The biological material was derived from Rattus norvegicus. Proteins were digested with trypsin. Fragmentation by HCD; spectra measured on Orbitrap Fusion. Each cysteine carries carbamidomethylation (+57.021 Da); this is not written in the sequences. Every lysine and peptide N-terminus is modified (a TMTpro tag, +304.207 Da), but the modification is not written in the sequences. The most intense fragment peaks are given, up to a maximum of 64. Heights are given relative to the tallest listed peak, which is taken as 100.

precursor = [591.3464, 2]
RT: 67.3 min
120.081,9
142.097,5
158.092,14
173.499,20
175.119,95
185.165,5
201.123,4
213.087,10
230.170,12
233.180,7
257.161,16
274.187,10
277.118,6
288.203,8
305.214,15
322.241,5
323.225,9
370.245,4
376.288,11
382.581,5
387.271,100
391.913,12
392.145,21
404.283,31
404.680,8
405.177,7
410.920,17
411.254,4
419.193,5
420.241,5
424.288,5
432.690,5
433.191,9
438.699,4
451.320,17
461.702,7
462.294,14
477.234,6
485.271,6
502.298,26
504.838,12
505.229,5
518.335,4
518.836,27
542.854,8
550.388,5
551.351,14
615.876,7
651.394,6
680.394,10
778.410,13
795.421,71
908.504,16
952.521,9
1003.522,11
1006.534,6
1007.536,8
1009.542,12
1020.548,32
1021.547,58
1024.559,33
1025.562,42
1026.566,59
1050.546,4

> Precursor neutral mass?
M = (m/z − 1.00728) × 2 = 1180.678 Da.

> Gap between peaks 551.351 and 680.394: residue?
Gap: 129.043 | Match: glutamate (E) | Residue mass: 129.043

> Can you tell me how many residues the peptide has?
Number of residues: 7.

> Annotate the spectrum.
imm(F) at 120.08, y1-NH3 at 158.09, y1 at 175.12, y2-NH3 at 257.16, y2 at 274.19, int FE at 277.12, cleaved tag at 305.21, y3-NH3 at 370.25, a1 at 376.29, y3 at 387.27, int FED at 392.15, b1 at 404.28, y4-NH3 at 485.27, y4 at 502.30, int FEDI at 505.23, b2 at 551.35, b3 at 680.39, y6 at 778.41, b4 at 795.42, b5 at 908.50

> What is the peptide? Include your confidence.
VFEDIVR
Chance of being right: 99%